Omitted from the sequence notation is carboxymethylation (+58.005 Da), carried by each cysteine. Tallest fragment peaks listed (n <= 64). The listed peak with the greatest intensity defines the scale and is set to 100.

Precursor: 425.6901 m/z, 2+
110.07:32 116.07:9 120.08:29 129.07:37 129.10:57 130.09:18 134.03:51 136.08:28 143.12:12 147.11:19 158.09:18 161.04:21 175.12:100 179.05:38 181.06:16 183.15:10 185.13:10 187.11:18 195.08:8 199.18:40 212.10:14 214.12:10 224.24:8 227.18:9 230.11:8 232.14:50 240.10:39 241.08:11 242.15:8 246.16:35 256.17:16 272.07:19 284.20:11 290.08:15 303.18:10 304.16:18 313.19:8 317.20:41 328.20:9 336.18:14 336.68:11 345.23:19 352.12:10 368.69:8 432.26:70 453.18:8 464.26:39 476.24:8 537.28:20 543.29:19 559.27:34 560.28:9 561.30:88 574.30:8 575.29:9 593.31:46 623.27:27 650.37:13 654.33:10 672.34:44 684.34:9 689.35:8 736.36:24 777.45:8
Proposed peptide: CQESLGR (99%)
Modifications: only the fixed ones; From protein: Synaptotagmin-like protein 4 (SYTL4, Q96C24); Residues: 66-72; Protein's organism: Homo sapiens
Interpreted peaks: 175.12 [y1]; 232.14 [y2]; 345.23 [y3]; 432.26 [y4]; 561.30 [y5]; 290.08 [b2]; 158.09 [y1-NH3]; 328.20 [y3-NH3]; 543.29 [y5-H2O]; 672.34 [y6-NH3]; 336.18 [y6-H2O^2+]; 336.68 [y6-NH3^2+]; 272.07 [b2-H2O]; 134.03 [a1]

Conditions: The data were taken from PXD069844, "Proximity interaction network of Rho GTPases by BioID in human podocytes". The sample originates from Homo sapiens. Doxycycline-induced BirA-Rho GTPase, 50 uM biotin 16 h, RIPA lysis, streptavidin pulldown, gel stacking band, trypsin digestion, nanoLC 3 h gradient, Orbitrap Fusion HCD, Mascot search. Sample conditions: material: immortalized podocytes, streptavidin pulldown; treatment: BioID bait Rac1; genotype: wild type. Protease used: trypsin. Measured on Orbitrap Fusion.